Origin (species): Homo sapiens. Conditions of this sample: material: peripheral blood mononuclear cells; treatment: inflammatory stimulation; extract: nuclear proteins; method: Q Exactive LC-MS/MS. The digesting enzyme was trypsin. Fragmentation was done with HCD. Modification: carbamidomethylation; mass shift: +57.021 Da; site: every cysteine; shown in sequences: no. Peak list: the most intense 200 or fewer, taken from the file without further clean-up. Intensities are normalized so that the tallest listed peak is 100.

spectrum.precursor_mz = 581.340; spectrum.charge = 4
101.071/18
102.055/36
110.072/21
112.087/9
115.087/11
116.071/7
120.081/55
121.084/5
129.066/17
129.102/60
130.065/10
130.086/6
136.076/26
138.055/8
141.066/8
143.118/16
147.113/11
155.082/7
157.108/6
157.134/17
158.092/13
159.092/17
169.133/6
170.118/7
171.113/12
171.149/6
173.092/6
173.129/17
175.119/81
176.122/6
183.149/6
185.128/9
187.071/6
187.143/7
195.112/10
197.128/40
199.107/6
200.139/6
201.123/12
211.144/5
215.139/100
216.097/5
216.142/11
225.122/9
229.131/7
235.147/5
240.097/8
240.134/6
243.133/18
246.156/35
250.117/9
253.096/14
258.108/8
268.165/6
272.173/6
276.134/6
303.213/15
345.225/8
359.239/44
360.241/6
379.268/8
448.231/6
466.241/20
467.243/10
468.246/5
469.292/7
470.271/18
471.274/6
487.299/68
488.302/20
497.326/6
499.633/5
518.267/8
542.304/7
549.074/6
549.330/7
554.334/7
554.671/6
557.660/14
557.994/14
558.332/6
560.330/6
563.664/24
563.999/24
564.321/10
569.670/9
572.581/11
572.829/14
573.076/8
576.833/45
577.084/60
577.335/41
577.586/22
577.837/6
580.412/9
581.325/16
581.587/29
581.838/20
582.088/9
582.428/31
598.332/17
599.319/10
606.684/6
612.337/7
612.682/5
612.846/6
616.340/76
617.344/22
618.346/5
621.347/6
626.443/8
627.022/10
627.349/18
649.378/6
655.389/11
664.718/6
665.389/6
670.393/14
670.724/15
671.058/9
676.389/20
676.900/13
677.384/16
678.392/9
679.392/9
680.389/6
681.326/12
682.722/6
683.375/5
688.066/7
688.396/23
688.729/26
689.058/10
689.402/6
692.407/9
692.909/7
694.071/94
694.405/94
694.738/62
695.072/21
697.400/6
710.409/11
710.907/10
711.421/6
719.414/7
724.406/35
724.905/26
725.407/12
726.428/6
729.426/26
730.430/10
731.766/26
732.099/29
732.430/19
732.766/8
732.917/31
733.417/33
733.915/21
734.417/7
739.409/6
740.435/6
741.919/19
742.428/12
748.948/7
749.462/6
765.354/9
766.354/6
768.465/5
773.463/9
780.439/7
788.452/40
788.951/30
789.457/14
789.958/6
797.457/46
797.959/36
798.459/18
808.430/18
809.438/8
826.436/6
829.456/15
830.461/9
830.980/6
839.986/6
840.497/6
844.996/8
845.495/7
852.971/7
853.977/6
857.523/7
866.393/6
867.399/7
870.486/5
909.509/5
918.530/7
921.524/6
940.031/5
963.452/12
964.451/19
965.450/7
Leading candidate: ELALRNELIRQEKLEQLAR (99%)
Molecular formula: C100H176N32O31
Calculated mass: 2321.3179 Da
Matched intensity: 57%
Neutral mass: 2321.331 Da
Residues whose order the peaks leave open: L4-R5, I9-E12
Peaks accounted for: {"101.071": "imm(Q)", "102.055": "a(1)", "112.087": "imm(R-NH3)", "157.108": "y(1)-H2O", "157.134": "int. LA-CO", "158.092": "y(1)-NH3", "175.119": "y(1)", "176.122": "y(1) isotope", "185.128": "int. LA", "215.139": "a(2)", "216.142": "a(2) isotope", "225.122": "b(2)-H2O", "229.131": "y(2)-NH3", "240.097": "int. QE-H2O", "243.133": "b(2)", "246.156": "y(2)", "258.108": "int. QE", "359.239": "y(3)", "360.241": "y(3) isotope", "469.292": "y(4)-H2O", "470.271": "b(8)++", "487.299": "y(4)", "488.302": "y(4) isotope", "499.633": "y(12)+++", "542.304": "int. RQEK", "549.074": "y(18)++++", "569.670": "b(14)+++", "576.833": "precursor-H2O++++", "577.084": "precursor-NH3++++", "577.335": "precursor-NH3++++ isotope", "577.586": "precursor-NH3++++ 2nd isotope", "577.837": "precursor-NH3++++ 3rd isotope", "598.332": "y(5)-H2O", "599.319": "y(5)-NH3", "612.682": "b(15)+++", "616.340": "y(5)", "617.344": "y(5) isotope", "618.346": "y(5) 2nd isotope", "627.349": "y(10)-NH3++", "670.393": "y(16)+++", "670.724": "y(16)+++ isotope", "671.058": "y(16)+++ 2nd isotope", "679.392": "b(6)-H2O", "692.407": "y(11)++", "692.909": "y(11)++ isotope", "694.071": "y(17)+++", "694.405": "y(17)+++ isotope", "694.738": "y(17)+++ 2nd isotope", "695.072": "y(17)+++ 3rd isotope", "697.400": "b(6)", "711.421": "y(6)-H2O", "724.406": "b(12)-H2O++", "724.905": "b(12)-H2O++ isotope", "725.407": "b(12)-H2O++ 2nd isotope", "729.426": "y(6)", "730.430": "y(6) isotope", "731.766": "y(18)+++", "732.099": "y(18)+++ isotope", "732.430": "y(18)+++ 2nd isotope", "732.766": "y(18)+++ 3rd isotope", "733.417": "b(12)++", "733.915": "b(12)++ isotope", "734.417": "b(12)++ 2nd isotope", "740.435": "y(12)-NH3++", "748.948": "y(12)++", "788.452": "b(13)-H2O++", "788.951": "b(13)-H2O++ isotope", "789.457": "b(13)-H2O++ 2nd isotope", "789.958": "b(13)-H2O++ 3rd isotope", "797.457": "b(13)++", "797.959": "b(13)++ isotope", "798.459": "b(13)++ 2nd isotope", "808.430": "b(7)-H2O", "809.438": "b(7)-H2O isotope", "826.436": "b(7)", "844.996": "b(14)-H2O++", "845.495": "b(14)-H2O++ isotope", "857.523": "y(7)", "870.486": "y(14)++", "909.509": "b(15)-H2O++", "940.031": "y(15)-NH3++"}